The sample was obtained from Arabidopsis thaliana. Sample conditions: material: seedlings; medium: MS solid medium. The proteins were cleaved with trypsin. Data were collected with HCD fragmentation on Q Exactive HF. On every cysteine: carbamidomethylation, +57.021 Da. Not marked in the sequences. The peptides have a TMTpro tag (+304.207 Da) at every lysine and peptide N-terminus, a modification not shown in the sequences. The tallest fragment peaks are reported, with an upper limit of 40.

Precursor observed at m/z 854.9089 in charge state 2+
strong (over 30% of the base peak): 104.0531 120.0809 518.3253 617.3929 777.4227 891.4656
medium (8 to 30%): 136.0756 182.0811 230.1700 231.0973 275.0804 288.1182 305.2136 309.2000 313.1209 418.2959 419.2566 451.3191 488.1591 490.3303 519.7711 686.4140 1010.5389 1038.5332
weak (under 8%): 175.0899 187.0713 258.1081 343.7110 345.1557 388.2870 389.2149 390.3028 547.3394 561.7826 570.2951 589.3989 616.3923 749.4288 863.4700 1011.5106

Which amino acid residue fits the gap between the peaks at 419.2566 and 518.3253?
The gap equals 99.0687 and corresponds to valine (V), which has a residue mass of 99.0684.

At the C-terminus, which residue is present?
Tyrosine, written Y.

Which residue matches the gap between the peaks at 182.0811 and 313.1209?
They sit 131.0398 apart, and that matches methionine (M) (residue mass 131.0405).

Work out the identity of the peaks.
- y1, 182.0811
- y2, 313.1209
- b1, 419.2566
- b2, 518.3253
- b3, 617.3929
- b4, 777.4227
- b5, 891.4656
- b6, 1038.5332
- a2, 490.3303
- a3, 589.3989
- a4, 749.4288
- a5, 863.4700
- a6, 1010.5389
- internal-EG, 187.0713
- internal-TE, 231.0973
- internal-EGA, 258.1081
- internal-CN, 275.0804
- internal-TEG, 288.1182
- immonium M, 104.0531
- immonium F, 120.0809
- immonium Y, 136.0756
- whole tag, 305.2136

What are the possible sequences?
NVVCNFTEGAMY - almost certain, 99%

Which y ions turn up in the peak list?
y1 and y2.

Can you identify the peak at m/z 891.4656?
The ion observed at m/z 891.4656 is b5. It represents the first 5 residues (NVVCN), charge 1+.

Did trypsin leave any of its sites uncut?
There are none.